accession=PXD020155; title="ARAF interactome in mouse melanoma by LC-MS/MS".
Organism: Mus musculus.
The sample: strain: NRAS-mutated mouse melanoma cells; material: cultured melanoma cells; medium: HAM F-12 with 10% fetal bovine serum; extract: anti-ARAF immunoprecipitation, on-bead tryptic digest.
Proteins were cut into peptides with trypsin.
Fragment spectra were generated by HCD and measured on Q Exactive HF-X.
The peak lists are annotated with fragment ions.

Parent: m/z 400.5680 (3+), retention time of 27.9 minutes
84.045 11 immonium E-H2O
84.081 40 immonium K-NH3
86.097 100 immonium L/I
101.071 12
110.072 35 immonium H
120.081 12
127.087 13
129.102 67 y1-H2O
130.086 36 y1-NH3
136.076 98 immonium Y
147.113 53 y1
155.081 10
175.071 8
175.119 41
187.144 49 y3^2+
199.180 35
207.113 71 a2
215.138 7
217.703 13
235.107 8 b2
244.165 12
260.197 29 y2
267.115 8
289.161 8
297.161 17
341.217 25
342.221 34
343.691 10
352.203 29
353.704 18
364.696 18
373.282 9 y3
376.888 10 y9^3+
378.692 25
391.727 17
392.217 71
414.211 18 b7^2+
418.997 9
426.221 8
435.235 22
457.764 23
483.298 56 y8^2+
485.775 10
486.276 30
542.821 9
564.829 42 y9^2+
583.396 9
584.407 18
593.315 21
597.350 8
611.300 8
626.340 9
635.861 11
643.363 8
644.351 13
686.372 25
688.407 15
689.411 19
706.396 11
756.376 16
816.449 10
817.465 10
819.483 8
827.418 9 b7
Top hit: AYVRAEHLLK
Chance of being right: 98%
Not ruled out: -
PTMs: none
Backbone bonds with an ion: 5 of 9
Neutral mass: 1198.682 Da